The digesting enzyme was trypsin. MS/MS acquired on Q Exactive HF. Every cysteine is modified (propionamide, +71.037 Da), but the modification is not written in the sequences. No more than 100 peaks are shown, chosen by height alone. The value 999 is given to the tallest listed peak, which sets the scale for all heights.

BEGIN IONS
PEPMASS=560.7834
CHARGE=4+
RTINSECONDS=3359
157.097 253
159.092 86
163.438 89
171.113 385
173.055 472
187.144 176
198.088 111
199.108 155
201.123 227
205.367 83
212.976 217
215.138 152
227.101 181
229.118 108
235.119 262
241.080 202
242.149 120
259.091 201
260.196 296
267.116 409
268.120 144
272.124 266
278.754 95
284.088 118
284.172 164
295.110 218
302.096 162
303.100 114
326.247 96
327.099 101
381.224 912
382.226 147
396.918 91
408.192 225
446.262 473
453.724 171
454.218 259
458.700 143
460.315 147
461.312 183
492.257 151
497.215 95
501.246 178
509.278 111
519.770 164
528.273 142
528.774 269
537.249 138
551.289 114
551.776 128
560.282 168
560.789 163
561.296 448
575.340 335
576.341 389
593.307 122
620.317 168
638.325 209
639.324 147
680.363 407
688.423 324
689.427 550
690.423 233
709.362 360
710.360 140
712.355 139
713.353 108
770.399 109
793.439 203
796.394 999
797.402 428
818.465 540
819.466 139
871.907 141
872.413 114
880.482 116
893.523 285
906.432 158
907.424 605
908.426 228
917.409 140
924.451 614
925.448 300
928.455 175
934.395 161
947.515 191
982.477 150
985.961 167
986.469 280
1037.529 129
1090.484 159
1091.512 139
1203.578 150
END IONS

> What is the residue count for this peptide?
19 residues long.

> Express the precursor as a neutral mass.
In daltons, 2239.104, from (m/z − 1.00728) × 4.

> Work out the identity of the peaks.
159.09	Imm-W
171.11	b2
272.12	int GVD
284.17	y2
381.22	y3
382.23	y3 iso1
453.72	y8-H2O++
454.22	y8-NH3++
492.26	y4-NH3
509.28	y4
551.78	b9++
620.32	y5-H2O
638.33	y5
639.32	y5 iso1
709.36	y6
710.36	y6 iso1
796.39	y7
797.40	y7 iso1
871.91	y14++
872.41	y14++ iso1
906.43	y8-H2O
907.42	y8-NH3
908.43	y8-NH3 iso1
924.45	y8
925.45	y8 iso1
928.46	y15++
985.96	y16++
986.47	y16++ iso1
1037.53	y9
1203.58	b10

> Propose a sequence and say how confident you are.
LGVDLDRWM[Oxidation]TIQSAEQPHK - 99%
Likely co-fragmented peptide: GDEELDSLIK [z=2] - b2 173.06, y2 260.20, b3 302.10, y4 460.32, y5 575.34, y6 688.42